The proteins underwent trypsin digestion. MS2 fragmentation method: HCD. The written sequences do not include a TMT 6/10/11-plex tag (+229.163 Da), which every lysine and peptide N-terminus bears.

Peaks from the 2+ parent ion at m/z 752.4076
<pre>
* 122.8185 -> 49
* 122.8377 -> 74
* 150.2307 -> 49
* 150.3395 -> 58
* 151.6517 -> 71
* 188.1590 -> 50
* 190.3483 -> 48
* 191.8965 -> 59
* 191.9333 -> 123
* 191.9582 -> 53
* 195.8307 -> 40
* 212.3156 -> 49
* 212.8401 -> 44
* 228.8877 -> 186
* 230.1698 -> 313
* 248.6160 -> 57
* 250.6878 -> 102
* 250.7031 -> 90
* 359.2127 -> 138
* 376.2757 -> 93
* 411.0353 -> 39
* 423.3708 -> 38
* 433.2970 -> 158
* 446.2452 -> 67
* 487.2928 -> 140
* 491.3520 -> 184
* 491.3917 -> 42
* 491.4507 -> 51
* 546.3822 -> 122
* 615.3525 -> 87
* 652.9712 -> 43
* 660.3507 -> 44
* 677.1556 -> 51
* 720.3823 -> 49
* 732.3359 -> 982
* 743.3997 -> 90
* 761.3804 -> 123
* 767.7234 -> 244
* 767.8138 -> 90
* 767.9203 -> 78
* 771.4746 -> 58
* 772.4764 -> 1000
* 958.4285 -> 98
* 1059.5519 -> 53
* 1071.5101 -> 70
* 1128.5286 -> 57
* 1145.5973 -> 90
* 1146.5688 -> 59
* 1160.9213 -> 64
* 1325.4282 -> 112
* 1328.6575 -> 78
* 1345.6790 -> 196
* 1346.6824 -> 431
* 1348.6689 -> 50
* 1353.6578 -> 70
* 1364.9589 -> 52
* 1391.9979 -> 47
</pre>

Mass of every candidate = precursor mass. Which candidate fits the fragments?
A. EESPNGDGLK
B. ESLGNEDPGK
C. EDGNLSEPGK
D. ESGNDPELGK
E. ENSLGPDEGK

Select D (ESGNDPELGK). Tally of matched b and y ions: 6 for A, 7 for B, 6 for C, 11 for D and 6 for E.

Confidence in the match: almost certain
What each peak is: cleaved tag at 230.1698, b1 at 359.2127, y1 at 376.2757, y2 at 433.2970, b2 at 446.2452, y3 at 546.3822, b5 at 732.3359, precursor-18^2+ at 743.3997, y5 at 772.4764, b7 at 958.4285, b8 at 1071.5101, b9 at 1128.5286, y9 at 1145.5973